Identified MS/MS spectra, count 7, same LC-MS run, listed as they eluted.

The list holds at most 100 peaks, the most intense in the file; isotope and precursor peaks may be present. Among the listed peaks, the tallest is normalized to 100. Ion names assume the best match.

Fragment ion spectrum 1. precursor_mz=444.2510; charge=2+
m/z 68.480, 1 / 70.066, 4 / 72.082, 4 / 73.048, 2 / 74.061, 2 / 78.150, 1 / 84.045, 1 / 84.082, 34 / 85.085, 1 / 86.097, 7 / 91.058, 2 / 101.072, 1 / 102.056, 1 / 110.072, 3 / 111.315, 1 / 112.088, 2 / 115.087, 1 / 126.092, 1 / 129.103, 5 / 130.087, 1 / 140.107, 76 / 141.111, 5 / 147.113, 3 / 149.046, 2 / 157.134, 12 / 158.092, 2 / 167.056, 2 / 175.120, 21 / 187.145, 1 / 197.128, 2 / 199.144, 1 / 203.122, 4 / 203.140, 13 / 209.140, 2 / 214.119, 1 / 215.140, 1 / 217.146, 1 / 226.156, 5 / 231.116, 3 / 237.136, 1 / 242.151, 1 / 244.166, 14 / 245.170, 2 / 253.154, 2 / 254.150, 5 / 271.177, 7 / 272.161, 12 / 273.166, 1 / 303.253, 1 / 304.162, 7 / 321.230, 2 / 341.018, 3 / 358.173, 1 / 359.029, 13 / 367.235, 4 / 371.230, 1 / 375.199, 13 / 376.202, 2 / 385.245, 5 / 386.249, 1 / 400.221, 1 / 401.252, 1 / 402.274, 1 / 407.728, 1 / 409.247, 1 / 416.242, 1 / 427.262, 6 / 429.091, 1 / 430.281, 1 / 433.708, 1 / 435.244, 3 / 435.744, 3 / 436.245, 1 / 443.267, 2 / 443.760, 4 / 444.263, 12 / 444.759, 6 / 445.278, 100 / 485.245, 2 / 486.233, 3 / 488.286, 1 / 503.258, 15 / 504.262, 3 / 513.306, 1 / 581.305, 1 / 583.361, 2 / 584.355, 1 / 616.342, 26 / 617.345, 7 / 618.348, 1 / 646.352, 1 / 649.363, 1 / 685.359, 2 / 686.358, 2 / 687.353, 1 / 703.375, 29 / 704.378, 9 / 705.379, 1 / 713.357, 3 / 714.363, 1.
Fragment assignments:
- 175.120: y1
- 304.162: y2
- 375.199: y3
- 503.258: y4
- 616.342: y5
- 703.375: y6
- 272.161: b2
- 385.245: b3
- 513.306: b4
- 158.092: y1-NH3
- 358.173: y3-NH3
- 485.245: y4-H2O
- 486.233: y4-NH3
- 685.359: y6-H2O
- 254.150: b2-H2O
- 367.235: b3-H2O
- 157.134: a1
- 244.166: a2
- 435.244: prec-H2O++
- 242.151: internal LQ
- 400.221: internal SLQA
- 84.045: E-H2O immonium
- 86.097: L/I immonium
- 101.072: Q immonium
- 102.056: E immonium
- 112.088: R-NH3 immonium
- 245.170: a2 isotope
- 273.166: b2 isotope
- 376.202: y3 isotope
- 386.249: b3 isotope
- 435.744: prec-H2O++ isotope
- 436.245: prec-H2O++ 2nd isotope
- 504.262: y4 isotope
- 617.345: y5 isotope
- 618.348: y5 2nd isotope
- 704.378: y6 isotope
- 705.379: y6 2nd isotope
Likeliest peptide: K[Propionyl]SLQAER 90%

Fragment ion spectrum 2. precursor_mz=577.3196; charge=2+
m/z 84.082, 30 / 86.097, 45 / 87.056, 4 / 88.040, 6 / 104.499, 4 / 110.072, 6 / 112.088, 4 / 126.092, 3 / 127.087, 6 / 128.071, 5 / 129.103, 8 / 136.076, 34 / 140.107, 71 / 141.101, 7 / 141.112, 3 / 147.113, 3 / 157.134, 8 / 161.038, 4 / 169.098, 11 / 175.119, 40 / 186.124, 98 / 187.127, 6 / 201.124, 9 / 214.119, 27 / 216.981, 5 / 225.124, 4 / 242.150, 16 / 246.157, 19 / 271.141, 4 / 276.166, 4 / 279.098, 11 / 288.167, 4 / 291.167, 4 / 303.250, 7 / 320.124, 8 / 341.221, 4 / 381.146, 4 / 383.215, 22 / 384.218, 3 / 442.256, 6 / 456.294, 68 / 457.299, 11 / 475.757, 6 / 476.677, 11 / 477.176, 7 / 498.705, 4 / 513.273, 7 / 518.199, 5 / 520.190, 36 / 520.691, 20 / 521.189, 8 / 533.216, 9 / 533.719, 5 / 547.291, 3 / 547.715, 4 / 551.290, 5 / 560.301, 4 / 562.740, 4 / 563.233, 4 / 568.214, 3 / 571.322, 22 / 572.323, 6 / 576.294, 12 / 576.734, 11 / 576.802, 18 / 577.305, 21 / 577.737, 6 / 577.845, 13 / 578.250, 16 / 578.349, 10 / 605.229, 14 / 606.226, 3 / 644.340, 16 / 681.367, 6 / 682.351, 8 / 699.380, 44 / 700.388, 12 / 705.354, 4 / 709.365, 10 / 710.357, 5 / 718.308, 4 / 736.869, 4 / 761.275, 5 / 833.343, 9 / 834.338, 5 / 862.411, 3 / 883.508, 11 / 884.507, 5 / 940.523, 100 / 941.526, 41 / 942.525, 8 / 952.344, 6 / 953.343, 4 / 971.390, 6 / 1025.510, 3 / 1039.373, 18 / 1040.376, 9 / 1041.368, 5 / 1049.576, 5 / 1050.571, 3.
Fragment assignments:
- 175.119: y1
- 456.294: y3
- 571.322: y4
- 699.380: y5
- 883.508: y6
- 442.256: y6++
- 940.523: y7
- 214.119: b2
- 271.141: b3
- 681.367: y5-H2O
- 682.351: y5-NH3
- 87.056: a1
- 186.124: a2
- 242.150: internal GK[Propionyl]
- 341.221: internal VGK[Propionyl]
- 88.040: D immonium
- 112.088: R-NH3 immonium
- 187.127: a2 isotope
- 457.299: y3 isotope
- 572.323: y4 isotope
- 700.388: y5 isotope
- 884.507: y6 isotope
- 941.526: y7 isotope
- 942.525: y7 2nd isotope
Likeliest peptide: NVGK[Propionyl]QDPK[Propionyl]R 90%

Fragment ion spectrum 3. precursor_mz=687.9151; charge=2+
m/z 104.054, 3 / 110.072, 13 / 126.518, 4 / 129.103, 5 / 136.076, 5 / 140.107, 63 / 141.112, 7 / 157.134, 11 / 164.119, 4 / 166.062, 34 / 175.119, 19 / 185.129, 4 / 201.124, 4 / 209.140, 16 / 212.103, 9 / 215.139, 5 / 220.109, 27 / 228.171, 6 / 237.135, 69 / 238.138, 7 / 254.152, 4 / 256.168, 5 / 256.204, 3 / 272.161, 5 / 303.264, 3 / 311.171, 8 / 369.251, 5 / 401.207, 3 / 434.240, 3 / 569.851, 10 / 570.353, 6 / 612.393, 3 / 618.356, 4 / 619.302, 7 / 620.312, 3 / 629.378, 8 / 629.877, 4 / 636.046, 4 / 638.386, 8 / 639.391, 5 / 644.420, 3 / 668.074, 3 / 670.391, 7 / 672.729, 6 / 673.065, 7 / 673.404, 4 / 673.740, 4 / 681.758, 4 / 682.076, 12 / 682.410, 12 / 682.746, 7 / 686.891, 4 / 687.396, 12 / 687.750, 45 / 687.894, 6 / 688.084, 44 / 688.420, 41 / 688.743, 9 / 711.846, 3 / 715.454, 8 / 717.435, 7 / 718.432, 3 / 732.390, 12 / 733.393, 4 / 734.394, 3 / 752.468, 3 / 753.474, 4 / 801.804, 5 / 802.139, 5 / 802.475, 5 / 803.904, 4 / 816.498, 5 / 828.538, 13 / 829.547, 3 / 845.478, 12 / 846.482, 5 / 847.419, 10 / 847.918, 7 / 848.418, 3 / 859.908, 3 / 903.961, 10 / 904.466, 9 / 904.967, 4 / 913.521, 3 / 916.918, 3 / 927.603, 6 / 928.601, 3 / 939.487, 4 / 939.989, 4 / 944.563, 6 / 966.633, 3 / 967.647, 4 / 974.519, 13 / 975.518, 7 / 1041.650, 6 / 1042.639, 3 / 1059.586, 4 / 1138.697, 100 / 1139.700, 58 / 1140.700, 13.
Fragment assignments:
- 175.119: y1
- 644.420: y5
- 715.454: y6
- 828.538: y7
- 927.603: y8
- 1041.650: y9
- 1138.697: y10
- 569.851: y10++
- 638.386: y11++
- 237.135: b2
- 629.378: y11-H2O++
- 209.140: a2
- 311.171: internal PNV
- 369.251: internal LAK[Propionyl]
- 110.072: H immonium
- 238.138: b2 isotope
- 570.353: y10++ isotope
- 629.877: y11-H2O++ isotope
- 829.547: y7 isotope
- 928.601: y8 isotope
- 1139.700: y10 isotope
- 1140.700: y10 2nd isotope
Likeliest peptide: VHPNVLAK[Propionyl]ALTR 90%

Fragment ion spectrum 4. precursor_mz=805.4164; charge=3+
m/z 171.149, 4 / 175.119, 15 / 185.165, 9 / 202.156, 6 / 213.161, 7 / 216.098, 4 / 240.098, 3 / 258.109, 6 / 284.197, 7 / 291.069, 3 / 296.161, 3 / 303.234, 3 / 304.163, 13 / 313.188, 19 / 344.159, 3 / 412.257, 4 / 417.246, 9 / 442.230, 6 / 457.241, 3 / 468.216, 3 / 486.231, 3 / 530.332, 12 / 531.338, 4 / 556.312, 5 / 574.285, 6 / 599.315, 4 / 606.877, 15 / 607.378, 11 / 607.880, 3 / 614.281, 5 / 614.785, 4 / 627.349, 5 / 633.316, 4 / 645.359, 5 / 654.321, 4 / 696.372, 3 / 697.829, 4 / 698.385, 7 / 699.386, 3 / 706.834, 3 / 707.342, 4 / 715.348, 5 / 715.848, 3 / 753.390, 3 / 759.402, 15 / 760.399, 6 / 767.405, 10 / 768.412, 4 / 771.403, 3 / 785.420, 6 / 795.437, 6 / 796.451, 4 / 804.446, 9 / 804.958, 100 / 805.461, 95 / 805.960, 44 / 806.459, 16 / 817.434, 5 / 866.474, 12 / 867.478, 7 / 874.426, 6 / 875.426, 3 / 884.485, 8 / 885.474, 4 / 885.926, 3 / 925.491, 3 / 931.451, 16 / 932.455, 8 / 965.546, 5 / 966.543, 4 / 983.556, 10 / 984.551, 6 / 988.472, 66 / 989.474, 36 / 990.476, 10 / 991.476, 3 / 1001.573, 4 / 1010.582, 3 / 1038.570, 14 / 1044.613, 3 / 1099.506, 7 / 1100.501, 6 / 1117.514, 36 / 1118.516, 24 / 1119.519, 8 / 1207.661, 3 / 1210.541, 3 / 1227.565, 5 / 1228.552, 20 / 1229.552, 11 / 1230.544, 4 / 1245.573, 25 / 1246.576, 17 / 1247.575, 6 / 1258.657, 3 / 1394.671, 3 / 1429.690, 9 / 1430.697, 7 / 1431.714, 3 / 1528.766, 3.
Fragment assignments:
- 175.119: y1
- 304.163: y2
- 417.246: y3
- 530.332: y4
- 645.359: y5
- 759.402: y6
- 874.426: y7
- 931.451: y8
- 988.472: y9
- 1117.514: y10
- 1245.573: y11
- 1429.690: y12
- 715.348: y12++
- 1528.766: y13
- 213.161: b2
- 556.312: b5
- 627.349: b6
- 698.385: b7
- 785.420: b8
- 884.485: b9
- 983.556: b10
- 486.231: y9-NH3++
- 1099.506: y10-H2O
- 1227.565: y11-H2O
- 1228.552: y11-NH3
- 614.281: y11-H2O++
- 706.834: y12-NH3++
- 767.405: b8-H2O
- 866.474: b9-H2O
- 965.546: b10-H2O
- 185.165: a2
- 216.098: internal SQ
- 240.098: internal QE-H2O
- 258.109: internal QE
- 284.197: internal VK[Propionyl]
- 313.188: internal K[Propionyl]Q
- 344.159: internal SQQ
- 412.257: internal VK[Propionyl]Q
- 442.230: internal K[Propionyl]QE
- 457.241: internal LSQQ
- 531.338: y4 isotope
- 614.785: y11-H2O++ isotope
- 699.386: b7 isotope
- 707.342: y12-NH3++ isotope
- 715.848: y12++ isotope
- 760.399: y6 isotope
- 768.412: b8-H2O isotope
- 867.478: b9-H2O isotope
- 875.426: y7 isotope
- 932.455: y8 isotope
- 966.543: b10-H2O isotope
- 984.551: b10 isotope
- 989.474: y9 isotope
- 990.476: y9 2nd isotope
- 991.476: y9 3rd isotope
- 1100.501: y10-H2O isotope
- 1118.516: y10 isotope
- 1119.519: y10 2nd isotope
- 1229.552: y11-NH3 isotope
- 1230.544: y11-NH3 2nd isotope
- 1246.576: y11 isotope
- 1247.575: y11 2nd isotope
- 1430.697: y12 isotope
Likeliest peptide: VLSQQAASVVK[Propionyl]QEGGDNDLIER picked at isotope +2 90%

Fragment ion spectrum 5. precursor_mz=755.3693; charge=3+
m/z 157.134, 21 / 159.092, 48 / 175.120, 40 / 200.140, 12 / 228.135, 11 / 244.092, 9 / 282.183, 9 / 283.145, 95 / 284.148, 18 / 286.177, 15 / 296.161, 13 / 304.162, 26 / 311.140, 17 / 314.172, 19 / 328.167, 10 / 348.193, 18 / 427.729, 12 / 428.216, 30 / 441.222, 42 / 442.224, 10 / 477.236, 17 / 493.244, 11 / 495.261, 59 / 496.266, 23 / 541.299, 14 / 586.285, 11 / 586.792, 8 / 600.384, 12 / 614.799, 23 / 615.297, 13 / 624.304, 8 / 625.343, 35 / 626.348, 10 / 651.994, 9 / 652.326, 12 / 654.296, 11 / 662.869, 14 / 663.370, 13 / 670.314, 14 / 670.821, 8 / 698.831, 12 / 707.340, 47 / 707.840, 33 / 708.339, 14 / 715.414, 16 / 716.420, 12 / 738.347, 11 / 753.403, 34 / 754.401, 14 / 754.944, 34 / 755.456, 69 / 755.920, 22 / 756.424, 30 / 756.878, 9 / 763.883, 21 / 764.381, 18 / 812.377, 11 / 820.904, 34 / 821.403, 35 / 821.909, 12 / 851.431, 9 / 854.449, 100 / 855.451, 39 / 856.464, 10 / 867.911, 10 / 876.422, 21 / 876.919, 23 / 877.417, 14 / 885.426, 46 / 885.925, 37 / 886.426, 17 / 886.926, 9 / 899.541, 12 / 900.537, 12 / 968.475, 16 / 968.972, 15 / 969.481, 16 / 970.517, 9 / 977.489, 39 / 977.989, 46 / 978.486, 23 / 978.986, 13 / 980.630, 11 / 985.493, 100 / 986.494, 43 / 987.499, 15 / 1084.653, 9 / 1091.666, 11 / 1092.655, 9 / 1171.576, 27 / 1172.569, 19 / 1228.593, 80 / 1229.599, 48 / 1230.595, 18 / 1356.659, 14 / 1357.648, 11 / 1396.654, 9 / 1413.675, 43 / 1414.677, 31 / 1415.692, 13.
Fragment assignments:
- 175.120: y1
- 304.162: y2
- 441.222: y3
- 625.343: y4
- 753.403: y5
- 854.449: y6
- 427.729: y6++
- 985.493: y7
- 493.244: y7++
- 1171.576: y8
- 586.285: y8++
- 1228.593: y9
- 614.799: y9++
- 1356.659: y10
- 1413.675: y11
- 707.340: y11++
- 763.883: y12++
- 820.904: y13++
- 885.426: y14++
- 977.489: y15++
- 651.994: y15+++
- 311.140: b2
- 495.261: b3
- 624.304: b4
- 738.347: b5
- 851.431: b6
- 670.314: y10-NH3++
- 1396.654: y11-NH3
- 698.831: y11-NH3++
- 876.422: y14-H2O++
- 283.145: a2
- 200.140: internal NL-CO
- 228.135: internal NL
- 244.092: internal EN
- 286.177: internal K[Propionyl]E-CO
- 296.161: internal K[Propionyl]E-H2O
- 314.172: internal K[Propionyl]E
- 348.193: internal YK[Propionyl]
- 428.216: internal K[Propionyl]EN
- 477.236: internal YK[Propionyl]E
- 541.299: internal K[Propionyl]ENL
- 159.092: W immonium
- 284.148: a2 isotope
- 442.224: y3 isotope
- 496.266: b3 isotope
- 615.297: y9++ isotope
- 626.348: y4 isotope
- 652.326: y15+++ isotope
- 670.821: y10-NH3++ isotope
- 707.840: y11++ isotope
- 708.339: y11++ 2nd isotope
- 754.401: y5 isotope
- 764.381: y12++ isotope
- 821.403: y13++ isotope
- 821.909: y13++ 2nd isotope
- 855.451: y6 isotope
- 876.919: y14-H2O++ isotope
- 877.417: y14-H2O++ 2nd isotope
- 885.925: y14++ isotope
- 886.426: y14++ 2nd isotope
- 886.926: y14++ 3rd isotope
- 977.989: y15++ isotope
- 978.486: y15++ 2nd isotope
- 978.986: y15++ 3rd isotope
- 986.494: y7 isotope
- 987.499: y7 2nd isotope
- 1229.599: y9 isotope
- 1230.595: y9 2nd isotope
- 1414.677: y11 isotope
- 1415.692: y11 2nd isotope
Likeliest peptide: FYK[Propionyl]ENLGQGWMTQK[Propionyl]HER 90%

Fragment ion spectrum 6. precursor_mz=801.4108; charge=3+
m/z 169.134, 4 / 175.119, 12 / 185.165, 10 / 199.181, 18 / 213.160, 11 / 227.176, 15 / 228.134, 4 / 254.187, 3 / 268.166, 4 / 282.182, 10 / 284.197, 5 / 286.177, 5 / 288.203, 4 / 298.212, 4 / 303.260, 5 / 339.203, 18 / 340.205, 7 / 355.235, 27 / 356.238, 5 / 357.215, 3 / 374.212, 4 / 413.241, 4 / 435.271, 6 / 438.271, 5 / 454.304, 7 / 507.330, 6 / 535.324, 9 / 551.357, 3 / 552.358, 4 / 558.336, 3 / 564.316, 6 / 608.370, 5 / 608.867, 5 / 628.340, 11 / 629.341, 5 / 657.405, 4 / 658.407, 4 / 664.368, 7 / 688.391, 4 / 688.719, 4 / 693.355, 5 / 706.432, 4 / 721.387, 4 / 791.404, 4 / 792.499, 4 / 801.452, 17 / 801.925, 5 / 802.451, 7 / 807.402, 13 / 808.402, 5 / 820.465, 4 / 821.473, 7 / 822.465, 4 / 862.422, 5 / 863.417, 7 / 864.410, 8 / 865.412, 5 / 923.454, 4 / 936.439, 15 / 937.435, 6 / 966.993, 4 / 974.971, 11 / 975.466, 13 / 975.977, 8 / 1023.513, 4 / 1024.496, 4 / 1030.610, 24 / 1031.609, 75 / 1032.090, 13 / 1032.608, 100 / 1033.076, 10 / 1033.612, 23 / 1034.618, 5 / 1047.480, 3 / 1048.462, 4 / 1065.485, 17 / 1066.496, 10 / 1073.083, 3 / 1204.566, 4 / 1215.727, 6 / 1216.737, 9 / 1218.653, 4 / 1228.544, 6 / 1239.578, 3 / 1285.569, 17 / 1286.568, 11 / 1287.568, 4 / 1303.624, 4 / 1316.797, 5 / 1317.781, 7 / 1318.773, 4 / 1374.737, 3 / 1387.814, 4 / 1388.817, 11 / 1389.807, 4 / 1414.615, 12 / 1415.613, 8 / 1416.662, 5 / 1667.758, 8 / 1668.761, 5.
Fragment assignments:
- 175.119: y1
- 288.203: y2
- 435.271: y3
- 564.316: y4
- 693.355: y5
- 807.402: y6
- 936.439: y7
- 1065.485: y8
- 1228.544: y9
- 1285.569: y10
- 1414.615: y11
- 1667.758: y14
- 974.971: y16++
- 1024.496: y17++
- 227.176: b2
- 355.235: b3
- 454.304: b4
- 551.357: b5
- 792.499: b7
- 1047.480: y8-H2O
- 1048.462: y8-NH3
- 199.181: a2
- 339.203: internal PK[Propionyl]G
- 438.271: internal IQVP
- 535.324: internal PK[Propionyl]GPV
- 664.368: internal PK[Propionyl]GPVE
- 340.205: internal PK[Propionyl]G isotope
- 356.238: b3 isotope
- 808.402: y6 isotope
- 937.435: y7 isotope
- 975.466: y16++ isotope
- 1066.496: y8 isotope
- 1286.568: y10 isotope
- 1287.568: y10 2nd isotope
- 1415.613: y11 isotope
- 1668.761: y14 isotope
Likeliest peptide: LIQVPK[Propionyl]GPVEGYEENEEFLR 90%

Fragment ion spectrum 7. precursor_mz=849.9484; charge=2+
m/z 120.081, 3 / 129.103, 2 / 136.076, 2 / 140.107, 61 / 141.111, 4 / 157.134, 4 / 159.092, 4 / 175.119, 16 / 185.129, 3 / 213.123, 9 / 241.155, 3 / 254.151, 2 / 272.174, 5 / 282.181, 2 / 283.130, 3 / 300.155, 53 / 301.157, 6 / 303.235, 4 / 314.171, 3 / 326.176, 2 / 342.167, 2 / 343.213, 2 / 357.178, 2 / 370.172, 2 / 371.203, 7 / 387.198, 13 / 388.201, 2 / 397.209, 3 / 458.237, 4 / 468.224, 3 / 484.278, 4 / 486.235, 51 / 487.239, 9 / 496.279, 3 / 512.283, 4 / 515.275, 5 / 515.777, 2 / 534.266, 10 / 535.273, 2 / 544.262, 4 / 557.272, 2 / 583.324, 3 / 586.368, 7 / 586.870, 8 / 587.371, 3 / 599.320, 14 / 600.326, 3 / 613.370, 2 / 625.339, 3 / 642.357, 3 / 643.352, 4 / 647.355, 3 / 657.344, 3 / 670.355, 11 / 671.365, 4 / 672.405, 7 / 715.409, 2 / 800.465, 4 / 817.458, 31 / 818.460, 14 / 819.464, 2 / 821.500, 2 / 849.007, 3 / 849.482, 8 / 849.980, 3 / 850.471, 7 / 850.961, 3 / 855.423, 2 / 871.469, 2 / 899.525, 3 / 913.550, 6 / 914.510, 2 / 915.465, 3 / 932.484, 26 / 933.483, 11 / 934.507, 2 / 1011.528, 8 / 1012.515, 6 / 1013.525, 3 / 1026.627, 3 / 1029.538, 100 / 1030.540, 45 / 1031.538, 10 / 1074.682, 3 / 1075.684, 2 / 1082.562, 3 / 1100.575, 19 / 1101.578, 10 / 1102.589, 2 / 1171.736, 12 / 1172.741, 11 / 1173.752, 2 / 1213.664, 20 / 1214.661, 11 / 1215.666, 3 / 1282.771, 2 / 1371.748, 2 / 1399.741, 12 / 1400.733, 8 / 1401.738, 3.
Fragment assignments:
- 175.119: y1
- 387.198: y3
- 534.266: y4
- 647.355: y5
- 817.458: y7
- 932.484: y8
- 1029.538: y9
- 515.275: y9++
- 1100.575: y10
- 1213.664: y11
- 1399.741: y12
- 300.155: b2
- 486.235: b3
- 599.320: b4
- 670.355: b5
- 583.324: b10++
- 370.172: y3-NH3
- 915.465: y8-NH3
- 1011.528: y9-H2O
- 1012.515: y9-NH3
- 1082.562: y10-H2O
- 283.130: b2-NH3
- 468.224: b3-H2O
- 458.237: a3
- 642.357: a5
- 157.134: internal LA-CO
- 185.129: internal LA
- 282.181: internal LAP
- 397.209: internal LAPD
- 496.279: internal PDGLI
- 120.081: F immonium
- 159.092: W immonium
- 301.157: b2 isotope
- 388.201: y3 isotope
- 487.239: b3 isotope
- 515.777: y9++ isotope
- 535.273: y4 isotope
- 600.326: b4 isotope
- 671.365: b5 isotope
- 818.460: y7 isotope
- 819.464: y7 2nd isotope
- 933.483: y8 isotope
- 1013.525: y9-NH3 isotope
- 1030.540: y9 isotope
- 1031.538: y9 2nd isotope
- 1101.578: y10 isotope
- 1102.589: y10 2nd isotope
- 1214.661: y11 isotope
- 1215.666: y11 2nd isotope
- 1400.733: y12 isotope
- 1401.738: y12 2nd isotope
Likeliest peptide: DK[Propionyl]WLAPDGLIFPDR 90%

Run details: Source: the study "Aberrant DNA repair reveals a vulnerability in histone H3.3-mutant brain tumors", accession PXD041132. The sample comes from Homo sapiens. Recorded for this sample: strain: U2OS; material: cells (histone gel bands from total extract). Protease used: trypsin. Fragment spectra were generated by HCD and measured on Q Exactive HF.